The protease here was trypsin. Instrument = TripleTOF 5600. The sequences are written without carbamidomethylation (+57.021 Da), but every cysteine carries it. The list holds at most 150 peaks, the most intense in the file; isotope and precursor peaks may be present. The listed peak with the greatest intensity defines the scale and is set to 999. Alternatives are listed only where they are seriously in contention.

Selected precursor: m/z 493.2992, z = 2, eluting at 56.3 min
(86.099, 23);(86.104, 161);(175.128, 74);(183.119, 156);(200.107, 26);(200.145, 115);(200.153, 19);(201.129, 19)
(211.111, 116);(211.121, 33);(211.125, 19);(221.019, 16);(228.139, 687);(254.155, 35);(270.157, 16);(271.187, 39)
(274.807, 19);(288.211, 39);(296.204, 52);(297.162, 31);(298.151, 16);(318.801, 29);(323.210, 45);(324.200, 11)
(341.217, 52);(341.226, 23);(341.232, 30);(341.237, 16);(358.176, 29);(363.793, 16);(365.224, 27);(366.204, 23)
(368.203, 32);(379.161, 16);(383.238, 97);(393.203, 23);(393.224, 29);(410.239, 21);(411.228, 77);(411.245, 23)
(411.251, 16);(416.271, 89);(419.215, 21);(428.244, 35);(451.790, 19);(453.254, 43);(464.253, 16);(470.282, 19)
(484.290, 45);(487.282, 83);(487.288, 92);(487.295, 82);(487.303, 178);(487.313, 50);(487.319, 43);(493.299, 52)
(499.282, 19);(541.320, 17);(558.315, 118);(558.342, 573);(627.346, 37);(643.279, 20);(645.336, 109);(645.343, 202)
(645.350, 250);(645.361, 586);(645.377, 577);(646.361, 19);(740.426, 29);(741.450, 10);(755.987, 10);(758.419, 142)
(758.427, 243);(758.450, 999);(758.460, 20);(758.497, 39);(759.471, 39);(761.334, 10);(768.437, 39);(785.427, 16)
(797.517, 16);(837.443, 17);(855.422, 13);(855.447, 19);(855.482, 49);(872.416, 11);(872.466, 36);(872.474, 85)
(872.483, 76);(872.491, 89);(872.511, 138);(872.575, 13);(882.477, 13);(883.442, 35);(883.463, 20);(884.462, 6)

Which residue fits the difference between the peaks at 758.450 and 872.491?
With a residue mass of 114.043, asparagine (N) matches the gap of 114.041.

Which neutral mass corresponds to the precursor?
From (m/z − 1.00728) × 2 we get 984.584 Da.

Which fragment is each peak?
288.211	y2 +LR
416.271	y3 +Q
487.295	y4 +A
558.342	y5 +A
645.361	y6 +S
758.450	y7 +L
872.491	y8 +N
228.139	b2 +LN
341.217	b3 +L
428.244	b4 +S
499.282	b5 +A
271.187	y2-NH3
470.282	y4-NH3
541.320	y5-NH3
627.346	y6-H2O
740.426	y7-H2O
741.450	y7-NH3
855.482	y8-NH3
211.111	b2-NH3
323.210	b3-H2O
324.200	b3-NH3
410.239	b4-H2O
411.228	b4-NH3
86.099	a1
200.145	a2
484.290	precursor-H2O++
493.299	precursor++
200.107	internal AQ
358.176	internal SAAQ
646.361	y6 iso1

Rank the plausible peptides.
LNLSAAQLR (confidence 0.99)